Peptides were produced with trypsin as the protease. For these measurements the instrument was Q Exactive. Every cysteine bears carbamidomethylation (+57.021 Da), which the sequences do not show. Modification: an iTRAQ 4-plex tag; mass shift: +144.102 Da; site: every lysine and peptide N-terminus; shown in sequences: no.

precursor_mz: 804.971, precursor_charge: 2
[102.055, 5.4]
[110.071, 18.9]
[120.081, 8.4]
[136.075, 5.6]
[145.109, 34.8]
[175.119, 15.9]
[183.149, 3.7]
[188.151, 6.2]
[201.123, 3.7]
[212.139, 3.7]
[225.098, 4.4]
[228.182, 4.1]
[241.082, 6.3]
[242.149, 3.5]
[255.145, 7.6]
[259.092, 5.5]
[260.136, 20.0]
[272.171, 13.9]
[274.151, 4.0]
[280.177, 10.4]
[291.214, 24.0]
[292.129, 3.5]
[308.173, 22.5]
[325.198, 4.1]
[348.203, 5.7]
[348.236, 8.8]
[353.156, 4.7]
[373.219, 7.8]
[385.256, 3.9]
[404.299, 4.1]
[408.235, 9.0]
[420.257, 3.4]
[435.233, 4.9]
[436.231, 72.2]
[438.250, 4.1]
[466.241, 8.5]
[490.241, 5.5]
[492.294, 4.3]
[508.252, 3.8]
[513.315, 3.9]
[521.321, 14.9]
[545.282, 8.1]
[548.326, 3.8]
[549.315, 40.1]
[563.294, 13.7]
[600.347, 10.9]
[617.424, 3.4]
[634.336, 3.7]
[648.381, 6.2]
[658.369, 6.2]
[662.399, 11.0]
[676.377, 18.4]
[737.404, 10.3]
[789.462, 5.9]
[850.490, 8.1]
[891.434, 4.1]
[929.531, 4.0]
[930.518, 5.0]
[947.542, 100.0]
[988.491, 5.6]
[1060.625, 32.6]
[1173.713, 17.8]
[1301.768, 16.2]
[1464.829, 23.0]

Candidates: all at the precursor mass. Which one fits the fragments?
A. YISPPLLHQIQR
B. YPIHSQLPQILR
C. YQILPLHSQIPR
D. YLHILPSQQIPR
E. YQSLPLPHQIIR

(C)
Matched fragment ions of the b and y series: 3 for A, 3 for B, 15 for C, 6 for D and 5 for E.

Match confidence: 99%
Marked peaks: y1 at 175.12, y2 at 272.17, y3 at 385.26, y4 at 513.32, y5 at 600.35, y6 at 737.40, y7 at 850.49, y8 at 947.54, y9 at 1060.63, y10 at 1173.71, y11 at 1301.77, b1 at 308.17, b2 at 436.23, b3 at 549.32, b4 at 662.40, y2-NH3 at 255.15, y8-H2O at 929.53, y8-NH3 at 930.52, a1 at 280.18, a2 at 408.24, a3 at 521.32, internal HS at 225.10, internal QI at 242.15, internal PLH at 348.20, internal HSQ at 353.16, internal PLHS at 435.23, internal LHSQ at 466.24, internal PLHSQ at 563.29, internal PLHSQI at 676.38, immonium H at 110.07, immonium Y at 136.08, tag ion at 145.11